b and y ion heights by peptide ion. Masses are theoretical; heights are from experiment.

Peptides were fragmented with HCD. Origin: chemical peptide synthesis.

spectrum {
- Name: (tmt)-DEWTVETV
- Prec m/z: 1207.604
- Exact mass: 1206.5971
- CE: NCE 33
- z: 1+
ProductMz, RA, assignment
345.20, 370, b1
474.24, 739, b2
660.32, 639, b3
761.37, 999, b4
860.44, 569, b5
989.48, 679, b6
1090.53, 220, b7
}

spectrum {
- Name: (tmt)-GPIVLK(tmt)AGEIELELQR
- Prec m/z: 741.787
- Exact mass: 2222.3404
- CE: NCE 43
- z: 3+
ProductMz, RA, assignment
175.12, 999, y1
287.19, 619, b1
303.18, 150, y2
384.24, 110, b2
416.26, 460, y3
497.33, 509, b3
533.87, 280, b6^2
545.30, 80, y4
569.39, 140, b7^2
596.40, 470, b4
597.90, 110, b8^2
658.39, 230, y5
662.42, 579, b9^2
709.48, 180, b5
718.97, 140, b10^2
757.94, 60, y11^2
783.49, 440, b11^2
787.43, 80, y6
814.48, 60, y12^2
840.03, 100, b12^2
864.02, 50, y13^2
900.51, 120, y7
904.55, 110, b13^2
969.09, 60, y15^2
1025.12, 30, b15^2
1029.56, 40, y8
1086.58, 150, y9
1157.62, 180, y10
}

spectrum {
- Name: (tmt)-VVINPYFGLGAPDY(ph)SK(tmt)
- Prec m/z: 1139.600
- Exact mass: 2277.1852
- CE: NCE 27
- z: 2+
ProductMz, RA, assignment
329.24, 330, b1
376.28, 130, y1
428.31, 400, b2
463.31, 80, y2
541.39, 559, b3
655.43, 999, b4
706.34, 240, y3
752.49, 60, b5
812.39, 110, y12^2
915.55, 210, b6
918.42, 649, y5
989.45, 160, y6
1046.48, 450, y7
1062.62, 350, b7
1119.64, 130, b8
1159.56, 120, y8
1216.58, 310, y9
1232.72, 310, b9
1289.75, 100, b10
1360.78, 400, b11
1363.65, 200, y10
1526.71, 60, y11
1572.86, 160, b13
1623.77, 569, y12
1737.81, 220, y13
1850.89, 130, y14
1949.96, 70, y15
}

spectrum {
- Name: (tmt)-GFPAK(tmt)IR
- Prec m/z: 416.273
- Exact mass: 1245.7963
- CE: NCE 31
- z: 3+
ProductMz, RA, assignment
175.12, 659, y1
287.19, 50, b1
288.20, 30, y2
323.23, 20, y3^2
407.28, 190, y5^2
434.26, 360, b2
480.31, 999, b5^2
480.81, 589, y6^2
531.31, 10, b3
536.85, 519, b6^2
602.35, 20, b4
813.55, 60, y5
}

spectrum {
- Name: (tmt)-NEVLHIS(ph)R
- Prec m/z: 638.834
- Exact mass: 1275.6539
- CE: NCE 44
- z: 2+
ProductMz, RA, assignment
175.12, 380, y1
344.21, 270, b1
411.74, 100, b5^2
473.26, 999, b2
572.32, 989, b3
685.41, 759, b4
822.47, 120, b5
}

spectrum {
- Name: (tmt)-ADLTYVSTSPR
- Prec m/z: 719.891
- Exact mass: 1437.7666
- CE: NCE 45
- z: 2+
ProductMz, RA, assignment
175.12, 230, y1
272.17, 360, y2
301.21, 230, b1
359.20, 110, y3
416.23, 999, b2
460.25, 70, y4
529.32, 310, b3
547.28, 90, y5
630.37, 689, b4
646.35, 60, y6
793.43, 440, b5
809.42, 60, y7
892.50, 90, b6
910.46, 60, y8
979.53, 90, b7
1023.55, 170, y9
1138.57, 30, y10
}

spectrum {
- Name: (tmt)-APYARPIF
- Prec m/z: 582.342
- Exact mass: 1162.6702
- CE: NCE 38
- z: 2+
ProductMz, RA, assignment
166.09, 60, y1
279.17, 60, y2
301.21, 989, b1
376.22, 180, y3
394.73, 709, b5^2
398.26, 30, b2
432.24, 30, y7^2
443.26, 120, b6^2
499.80, 180, b7^2
532.32, 40, y4
561.32, 410, b3
603.36, 80, y5
632.36, 310, b4
766.42, 60, y6
788.46, 40, b5
863.48, 999, y7
}

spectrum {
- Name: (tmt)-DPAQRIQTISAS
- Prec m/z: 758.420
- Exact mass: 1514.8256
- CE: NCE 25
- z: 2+
ProductMz, RA, assignment
264.12, 20, y3
345.20, 999, b1
455.77, 20, b6^2
478.25, 10, y5
513.29, 20, b3
519.80, 70, b7^2
570.32, 80, b8^2
606.31, 10, y6
626.86, 330, b9^2
641.35, 20, b4
670.38, 280, b10^2
705.90, 529, b11^2
797.45, 10, b5
910.53, 10, b6
1038.59, 10, b7
1171.64, 490, y11
1252.72, 10, b9
}

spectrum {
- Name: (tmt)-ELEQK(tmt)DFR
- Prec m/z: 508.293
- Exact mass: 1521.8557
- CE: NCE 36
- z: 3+
ProductMz, RA, assignment
175.12, 160, y1
322.19, 919, y2
359.21, 80, b1
461.77, 30, y5^2
472.30, 60, b2
543.83, 50, b5^2
582.83, 40, y7^2
601.34, 999, b3
674.88, 60, b7^2
729.40, 20, b4
}

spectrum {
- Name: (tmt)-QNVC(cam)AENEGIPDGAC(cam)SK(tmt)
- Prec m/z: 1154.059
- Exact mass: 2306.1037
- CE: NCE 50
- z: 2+
ProductMz, RA, assignment
358.23, 979, b1
376.28, 160, y1
463.31, 140, y2
472.27, 999, b2
571.34, 320, b3
623.34, 110, y3
694.38, 30, y4
731.37, 290, b4
751.40, 120, y5
802.41, 90, b5
866.42, 20, y6
931.45, 90, b6
963.48, 60, y7
1045.49, 60, b7
1174.54, 20, b8
}

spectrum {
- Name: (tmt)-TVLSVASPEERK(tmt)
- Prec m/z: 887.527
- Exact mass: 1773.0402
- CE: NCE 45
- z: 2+
ProductMz, RA, assignment
331.22, 999, b1
376.28, 779, y1
430.29, 749, b2
532.38, 190, y2
543.37, 310, b3
616.35, 60, y9^2
630.40, 470, b4
661.42, 230, y3
729.47, 130, b5
800.51, 110, b6
887.51, 250, y5
1045.58, 90, y7
1231.68, 120, y9
}